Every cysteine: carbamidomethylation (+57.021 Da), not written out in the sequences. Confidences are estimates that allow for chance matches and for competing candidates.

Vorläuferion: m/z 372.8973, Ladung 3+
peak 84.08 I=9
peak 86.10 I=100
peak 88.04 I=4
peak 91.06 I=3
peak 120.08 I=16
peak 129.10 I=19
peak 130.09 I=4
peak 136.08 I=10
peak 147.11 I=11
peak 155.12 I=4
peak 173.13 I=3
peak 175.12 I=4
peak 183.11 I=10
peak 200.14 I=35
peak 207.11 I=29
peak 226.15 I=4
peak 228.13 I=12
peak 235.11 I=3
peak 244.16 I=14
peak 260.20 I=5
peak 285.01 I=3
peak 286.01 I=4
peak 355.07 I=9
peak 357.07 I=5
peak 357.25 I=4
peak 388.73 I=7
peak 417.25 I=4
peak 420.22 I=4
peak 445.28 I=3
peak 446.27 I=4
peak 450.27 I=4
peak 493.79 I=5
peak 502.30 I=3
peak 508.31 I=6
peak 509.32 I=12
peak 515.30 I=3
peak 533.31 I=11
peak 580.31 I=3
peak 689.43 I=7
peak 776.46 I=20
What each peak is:
- 147.11: y1 +K
- 244.16: y2 +P
- 357.25: y3 +L
- 689.43: y6 +GFK
- 776.46: y7 +S
- 388.73: y7^2+
- 445.28: y8^2+ +L
- 502.30: y9^2+ +N
- 228.13: b2 +IN
- 129.10: y1-18
- 130.09: y1-17
- 226.15: y2-18
- 493.79: y9-17^2+
- 200.14: a2
- 420.22: internal-SGFK
- 446.27: internal-GFKL
- 84.08: immonium K-17
- 86.10: immonium L/I
- 120.08: immonium F
Possible sequences:
#1 INLSGFKLPK (prob. 0.99)
Modifications: none
Formula: C53H89N13O13
Precursor error: -0.2 ppm
Cleavages seen: 7 of 9
Source protein: Large ribosomal subunit protein eL6 (A0A7M7QWL5)
Precursor neutral mass: 1115.670 Da
Stretches of unproven order: G5-K7

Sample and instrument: The origin of the sample is Nasonia vitripennis. Proteins were digested with trypsin. The mass spectrometer was Q Exactive HF.